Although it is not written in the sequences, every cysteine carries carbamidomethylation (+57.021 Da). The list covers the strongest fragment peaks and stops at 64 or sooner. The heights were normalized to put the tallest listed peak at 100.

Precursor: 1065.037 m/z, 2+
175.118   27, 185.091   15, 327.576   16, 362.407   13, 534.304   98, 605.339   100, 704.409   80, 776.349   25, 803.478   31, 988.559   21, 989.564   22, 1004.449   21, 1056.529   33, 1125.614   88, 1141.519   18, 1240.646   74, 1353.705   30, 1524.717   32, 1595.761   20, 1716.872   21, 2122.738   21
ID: PSVESFELDHNAVVAPYVR
Confidence: high, 99%
Could also be: none in contention
Modifications: none | Monoisotopic mass: 2128.0589 Da | Explained intensity: 94% | Species: Bacillus subtilis | Measured neutral mass: 2128.059 Da | Order not shown by the fragments: P1-S2, V3-E4, S5-E7, N11-A12, P16-V18
Labelled peaks: y(1) at 175.118; b(2) at 185.091; y(4) at 534.304; y(5) at 605.339; y(6) at 704.409; b(7) at 776.349; y(7) at 803.478; y(9) at 988.559; y(9) isotope at 989.564; b(9) at 1004.449; precursor-NH3^2 at 1056.529; y(10) at 1125.614; b(10) at 1141.519; y(11) at 1240.646; y(12) at 1353.705; b(14) at 1524.717; b(15) at 1595.761; y(15) at 1716.872

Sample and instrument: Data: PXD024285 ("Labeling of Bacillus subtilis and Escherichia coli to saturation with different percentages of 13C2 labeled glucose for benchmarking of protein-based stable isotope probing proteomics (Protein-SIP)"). Species in the dataset: Escherichia coli and Bacillus subtilis subsp. subtilis 6051-HGW. Recorded for this sample: strain: ATCC 6051; material: cells; medium: Bacillus minimal medium with glucose; treatment: glucose-2-13C labeling; dose: 0% 13C2 glucose (natural abundance). The digest was prepared with trypsin. Fragmentation: HCD; instrument: Q Exactive Plus.